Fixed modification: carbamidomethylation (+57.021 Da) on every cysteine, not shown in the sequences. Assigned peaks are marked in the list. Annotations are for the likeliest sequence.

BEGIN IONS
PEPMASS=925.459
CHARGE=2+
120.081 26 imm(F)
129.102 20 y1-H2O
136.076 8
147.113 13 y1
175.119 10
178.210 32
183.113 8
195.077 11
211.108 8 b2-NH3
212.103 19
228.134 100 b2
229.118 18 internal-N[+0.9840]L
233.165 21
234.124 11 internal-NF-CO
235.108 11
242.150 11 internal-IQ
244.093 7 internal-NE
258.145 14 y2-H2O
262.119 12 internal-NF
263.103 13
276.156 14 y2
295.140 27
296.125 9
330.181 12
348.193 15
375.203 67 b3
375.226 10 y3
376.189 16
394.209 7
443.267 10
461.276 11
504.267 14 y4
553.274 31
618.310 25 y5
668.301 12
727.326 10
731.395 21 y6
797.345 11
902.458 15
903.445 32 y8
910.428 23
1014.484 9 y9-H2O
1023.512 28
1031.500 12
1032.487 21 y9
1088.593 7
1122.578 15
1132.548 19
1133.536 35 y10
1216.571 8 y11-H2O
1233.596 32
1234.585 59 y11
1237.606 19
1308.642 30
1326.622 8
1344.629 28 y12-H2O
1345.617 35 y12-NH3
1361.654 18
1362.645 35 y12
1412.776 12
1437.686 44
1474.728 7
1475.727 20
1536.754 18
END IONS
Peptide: INFIQTTEGN[+0.9840]LNEVEK, 98%
Modified residues: deamidation on N10
Monoisotopic mass: 1848.9105 Da
Share of listed intensity explained: 51%
Bond coverage: 13 of 15

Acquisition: This one is from Borreliella burgdorferi.